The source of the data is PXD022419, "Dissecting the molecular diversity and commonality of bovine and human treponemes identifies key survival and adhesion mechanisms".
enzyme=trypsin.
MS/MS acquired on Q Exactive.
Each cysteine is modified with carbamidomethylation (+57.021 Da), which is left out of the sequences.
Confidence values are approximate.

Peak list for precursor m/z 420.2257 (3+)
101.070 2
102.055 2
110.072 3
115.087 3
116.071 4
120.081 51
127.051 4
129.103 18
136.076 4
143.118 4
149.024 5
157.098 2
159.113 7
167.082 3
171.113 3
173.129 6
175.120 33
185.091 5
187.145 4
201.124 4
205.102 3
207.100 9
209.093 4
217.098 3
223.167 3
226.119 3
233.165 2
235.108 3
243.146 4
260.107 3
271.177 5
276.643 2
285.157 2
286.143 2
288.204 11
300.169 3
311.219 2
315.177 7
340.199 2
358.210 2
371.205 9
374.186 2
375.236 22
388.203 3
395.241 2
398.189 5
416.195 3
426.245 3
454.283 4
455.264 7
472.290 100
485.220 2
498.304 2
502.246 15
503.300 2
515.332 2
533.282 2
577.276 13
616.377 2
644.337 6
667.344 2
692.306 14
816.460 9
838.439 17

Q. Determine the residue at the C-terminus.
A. Arginine [R].

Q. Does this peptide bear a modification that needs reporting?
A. No.

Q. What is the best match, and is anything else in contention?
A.
1. NKGAMLGDPSIR: 0.99

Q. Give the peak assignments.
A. 143.12 internal LG-CO, 157.10 internal PS-CO, 167.08 internal PS-H2O, 171.11 internal LG, 173.13 internal SI-CO, 175.12 y1, 185.09 internal PS, 201.12 internal SI, 226.12 b2-NH3, 243.15 b2, 260.11 internal GAM, 271.18 y2-NH3, 285.16 y5-H2O²⁺, 286.14 internal LGD, 288.20 y2, 300.17 b3, 358.21 y3-NH3, 371.21 b4, 375.24 y3, 388.20 internal KGAM, 454.28 y4-H2O, 455.26 y4-NH3, 472.29 y4, 485.22 b5-NH3, 502.25 b5, 644.34 y6